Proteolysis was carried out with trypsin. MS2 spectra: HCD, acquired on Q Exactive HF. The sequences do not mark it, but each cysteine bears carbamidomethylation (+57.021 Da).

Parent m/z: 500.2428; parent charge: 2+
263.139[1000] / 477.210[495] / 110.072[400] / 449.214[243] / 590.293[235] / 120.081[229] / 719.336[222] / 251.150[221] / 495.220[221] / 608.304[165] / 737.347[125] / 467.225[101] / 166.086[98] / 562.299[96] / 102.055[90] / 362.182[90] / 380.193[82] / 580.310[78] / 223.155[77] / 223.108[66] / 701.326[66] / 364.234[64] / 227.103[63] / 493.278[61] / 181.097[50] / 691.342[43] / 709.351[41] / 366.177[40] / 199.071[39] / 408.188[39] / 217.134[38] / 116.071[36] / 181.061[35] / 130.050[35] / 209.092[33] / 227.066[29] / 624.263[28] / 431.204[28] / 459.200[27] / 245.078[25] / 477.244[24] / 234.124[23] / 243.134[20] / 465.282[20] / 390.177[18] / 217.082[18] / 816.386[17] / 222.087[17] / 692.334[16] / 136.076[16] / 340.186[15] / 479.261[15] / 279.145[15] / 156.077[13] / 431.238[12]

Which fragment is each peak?
m/z 166.086: y1 +F
m/z 263.139: y2 +P
m/z 245.078: b2 +ED
m/z 495.220: b4 +LH
m/z 608.304: b5 +L
m/z 737.347: b6 +E
m/z 227.066: b2-H2O
m/z 477.210: b4-H2O
m/z 590.293: b5-H2O
m/z 719.336: b6-H2O
m/z 816.386: b7-H2O
m/z 102.055: a1
m/z 217.082: a2
m/z 467.225: a4
m/z 580.310: a5
m/z 709.351: a6
m/z 209.092: int(EP-H2O)
m/z 223.155: int(LH-CO)
m/z 227.103: int(EP)
m/z 243.134: int(LE)
m/z 251.150: int(LH)
m/z 340.186: int(LEP)
m/z 362.182: int(HLE-H2O)
m/z 364.234: int(LHL)
m/z 366.177: int(DLH)
m/z 380.193: int(HLE)
m/z 477.244: int(HLEP)
m/z 479.261: int(DLHL)
m/z 493.278: int(LHLE)
m/z 110.072: immonium H
m/z 120.081: immonium F

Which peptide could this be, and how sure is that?
EDLHLEPF (98%)

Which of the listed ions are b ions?
b2, b4, b5 and b6.

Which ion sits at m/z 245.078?
What appears at m/z 245.078 is b2, namely the first 2 residues (ED), charge 1+.

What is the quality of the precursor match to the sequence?
The computed m/z is 500.2427; the error is therefore +0.1 ppm.

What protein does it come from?
Laminin subunit alpha-2 (LAMA2, P24043), residues 1226 to 1233.